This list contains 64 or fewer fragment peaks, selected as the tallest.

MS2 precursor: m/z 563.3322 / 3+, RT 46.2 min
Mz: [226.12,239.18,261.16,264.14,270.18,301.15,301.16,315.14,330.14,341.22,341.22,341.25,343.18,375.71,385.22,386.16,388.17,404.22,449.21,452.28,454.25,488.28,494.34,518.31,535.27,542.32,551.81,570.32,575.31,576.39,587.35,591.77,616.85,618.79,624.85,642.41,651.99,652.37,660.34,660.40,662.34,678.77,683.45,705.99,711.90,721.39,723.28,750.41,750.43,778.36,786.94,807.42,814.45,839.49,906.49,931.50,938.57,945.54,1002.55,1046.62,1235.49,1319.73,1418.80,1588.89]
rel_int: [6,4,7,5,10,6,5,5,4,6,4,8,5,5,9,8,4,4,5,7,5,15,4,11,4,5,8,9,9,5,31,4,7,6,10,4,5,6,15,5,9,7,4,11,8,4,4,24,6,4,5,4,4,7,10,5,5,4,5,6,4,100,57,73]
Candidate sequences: {"VGLVAVDKGVYVLNNK": "99%"}
Modified residues: none | Chemical formula: C77H130N20O22 | Calculated mass: 1686.9669 Da | Explained intensity: 59% | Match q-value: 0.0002 | Neutral mass: 1686.975 Da | Residues whose order the peaks leave open: G2-L3, D7-K8, L13-N14, N15-K16
Peak annotations:
- y2, 261.16
- b3, 270.18
- internal DKG, 301.15
- internal GLVA, 341.22
- y6(2+), 375.71
- y4, 488.28
- b11-H2O(2+), 542.32
- y5-NH3, 570.32
- y10(2+), 575.31
- y5, 587.35
- y11(2+), 624.85
- y6, 750.41
- b9, 839.49
- y8, 906.49
- b10, 938.57
- y12, 1319.73
- y13, 1418.80
- y15, 1588.89

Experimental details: Proteins were proteolysed with trypsin. The instrument in this experiment was timsTOF Pro.